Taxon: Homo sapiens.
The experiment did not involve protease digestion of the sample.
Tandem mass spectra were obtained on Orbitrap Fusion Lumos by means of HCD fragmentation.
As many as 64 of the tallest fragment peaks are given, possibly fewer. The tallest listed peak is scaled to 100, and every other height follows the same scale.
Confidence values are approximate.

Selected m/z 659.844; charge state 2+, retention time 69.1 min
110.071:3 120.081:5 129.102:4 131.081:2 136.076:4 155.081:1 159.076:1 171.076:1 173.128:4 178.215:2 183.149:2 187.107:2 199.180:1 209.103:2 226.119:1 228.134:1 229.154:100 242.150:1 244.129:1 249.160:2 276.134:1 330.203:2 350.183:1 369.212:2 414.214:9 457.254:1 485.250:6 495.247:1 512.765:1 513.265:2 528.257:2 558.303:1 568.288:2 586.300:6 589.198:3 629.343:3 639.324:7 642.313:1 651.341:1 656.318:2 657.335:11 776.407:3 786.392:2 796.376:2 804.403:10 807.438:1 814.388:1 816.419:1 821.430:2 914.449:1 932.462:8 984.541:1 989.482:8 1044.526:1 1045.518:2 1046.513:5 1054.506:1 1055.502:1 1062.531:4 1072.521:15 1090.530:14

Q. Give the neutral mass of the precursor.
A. The m/z less the proton mass (1.00728), all multiplied by 2, is 1317.673 Da.

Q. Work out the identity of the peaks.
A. 110.071 is imm(H) | 120.081 is imm(F) | 131.081 is internal-GT-CO | 136.076 is imm(Y) | 159.076 is internal-GT | 209.103 is internal-HA | 226.119 is internal-ATA-H2O | 229.154 is y(2) | 244.129 is internal-ATA | 249.160 is a(2) | 276.134 is internal-FQ | 330.203 is y(3) | 369.212 is y(4)-H2O | 414.214 is b(3) | 457.254 is a(4) | 485.250 is b(4) | 495.247 is b(9)++ | 512.765 is y(10)-H2O++ | 558.303 is a(5) | 568.288 is b(5)-H2O | 586.300 is b(5) | 629.343 is a(6) | 639.324 is b(6)-H2O | 657.335 is b(6) | 776.407 is a(7) | 786.392 is b(7)-H2O | 804.403 is b(7) | 816.419 is y(8)-H2O | 914.449 is b(8)-H2O | 932.462 is b(8) | 989.482 is b(9) | 1062.531 is a(10) | 1072.521 is b(10)-H2O | 1090.530 is b(10)

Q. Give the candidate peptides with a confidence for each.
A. YLHATAFQGTPL
Match probability: 0.99
Other possibilities: none found